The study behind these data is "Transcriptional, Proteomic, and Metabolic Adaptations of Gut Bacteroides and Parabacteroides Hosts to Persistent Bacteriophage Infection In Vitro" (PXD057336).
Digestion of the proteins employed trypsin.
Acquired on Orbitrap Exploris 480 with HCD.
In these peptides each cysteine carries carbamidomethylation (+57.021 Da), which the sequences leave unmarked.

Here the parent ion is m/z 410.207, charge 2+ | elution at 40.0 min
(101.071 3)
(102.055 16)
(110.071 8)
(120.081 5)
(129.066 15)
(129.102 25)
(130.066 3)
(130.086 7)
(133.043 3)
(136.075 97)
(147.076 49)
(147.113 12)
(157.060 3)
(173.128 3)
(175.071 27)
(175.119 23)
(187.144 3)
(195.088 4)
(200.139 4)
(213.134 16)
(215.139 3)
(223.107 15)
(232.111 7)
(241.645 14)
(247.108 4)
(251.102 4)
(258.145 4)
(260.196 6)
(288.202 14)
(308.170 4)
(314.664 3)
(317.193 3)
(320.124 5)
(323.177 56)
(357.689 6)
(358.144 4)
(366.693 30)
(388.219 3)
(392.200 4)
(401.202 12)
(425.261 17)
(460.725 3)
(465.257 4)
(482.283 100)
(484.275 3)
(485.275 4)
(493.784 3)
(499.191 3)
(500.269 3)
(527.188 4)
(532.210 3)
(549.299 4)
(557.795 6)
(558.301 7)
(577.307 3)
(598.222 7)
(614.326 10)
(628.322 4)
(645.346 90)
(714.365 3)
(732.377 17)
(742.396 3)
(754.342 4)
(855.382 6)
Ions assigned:
m/z 175.119: y1
m/z 288.202: y2
m/z 425.261: y3
m/z 482.283: y4
m/z 241.645: y4++
m/z 645.346: y5
m/z 323.177: y5++
m/z 732.377: y6
m/z 366.693: y6++
m/z 175.071: b2
m/z 532.210: b5
m/z 465.257: y4-NH3
m/z 628.322: y5-NH3
m/z 314.664: y5-NH3++
m/z 714.365: y6-H2O
m/z 357.689: y6-H2O++
m/z 157.060: b2-H2O
m/z 320.124: b3-H2O
m/z 147.076: a2
m/z 401.202: parent-H2O++
m/z 195.088: int GH
m/z 223.107: int SY-CO
m/z 251.102: int SY
m/z 308.170: int GHI
m/z 110.071: imm(H)
m/z 136.075: imm(Y)
Best match: SSYGHIR (99%)
Mods: none
Formula: C35H54N12O11
Monoisotopic mass: 818.4035 Da
Share of listed intensity explained: 73%
Bonds covered: 6 of 6
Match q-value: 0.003
Specificity: one end was not made by the enzyme
Order not fixed by the main ion series: none